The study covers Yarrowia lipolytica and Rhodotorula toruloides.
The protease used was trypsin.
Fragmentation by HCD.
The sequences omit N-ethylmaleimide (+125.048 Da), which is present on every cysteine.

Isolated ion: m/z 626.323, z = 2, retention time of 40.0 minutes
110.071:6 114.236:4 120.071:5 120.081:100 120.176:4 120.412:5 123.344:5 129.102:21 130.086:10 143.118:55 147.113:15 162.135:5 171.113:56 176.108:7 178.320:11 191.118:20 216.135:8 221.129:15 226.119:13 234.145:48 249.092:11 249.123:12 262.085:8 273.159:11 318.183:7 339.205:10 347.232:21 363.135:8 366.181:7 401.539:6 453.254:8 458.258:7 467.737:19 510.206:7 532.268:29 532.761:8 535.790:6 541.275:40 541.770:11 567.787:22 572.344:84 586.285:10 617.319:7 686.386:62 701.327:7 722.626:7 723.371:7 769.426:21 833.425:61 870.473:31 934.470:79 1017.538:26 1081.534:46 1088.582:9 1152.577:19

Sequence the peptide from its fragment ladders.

The 2+ precursor ion, m/z 626.323, has neutral mass 1250.631 Da.

Stepping through the y ions from the C-terminus, beginning from water plus a proton (19.018):
y1 147.113: +128.095 = K
y2 234.145: +87.032 = S
y3 347.232: +113.087 = L/I
y5 572.344: +225.112 = a gap, perhaps P + Q
y6 686.386: +114.042 = N
y7 833.425: +147.039 = M(+15.99)
y8 934.470: +101.045 = T
y9 1081.534: +147.064 = F
y10 1152.577: +71.043 = A
Going from the last y ion to the whole peptide (MH+): 99.06 = V

Reading the b ions from the N-terminus, with a proton (1.007) as the start:
b2 171.113: +170.106 = a gap, perhaps A + V, or G + L/I
b3 318.183: +147.070 = F

Sequence with mass gaps: VAFTM(+15.99)N<gap 225.112>LSK. Mass does not tell L from I, so L stands for either.

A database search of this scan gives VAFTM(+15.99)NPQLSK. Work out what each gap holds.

- PQ: calculated 225.111, observed 225.112
Calculated mass 1250.633 Da; observed 1250.631 Da.

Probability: 99%
Peak assignments: immonium F 120.081, y1-H2O 129.102, y1-NH3 130.086, a2 143.118, y1 147.113, b2 171.113, y2-H2O 216.135, internal FT-CO 221.129, internal PQ 226.119, y2 234.145, internal TM(+15.99) 249.092, internal FT 249.123, internal M(+15.99)N 262.085, b3 318.183, internal PQL 339.205, y3 347.232, internal TM(+15.99)N 363.135, y4-NH3 458.258, y8^2 467.737, internal FTM(+15.99)N 510.206, y9-H2O^2 532.268, y9-NH3^2 532.761, y9^2 541.275, y10-H2O^2 567.787, y5 572.344, precursor-H2O^2 617.319, y6 686.386, y7-CH4SO 769.426, y7 833.425, y8-CH4SO 870.473, y8 934.470, y9-CH4SO 1017.538, y9 1081.534, y10-CH4SO 1088.582, y10 1152.577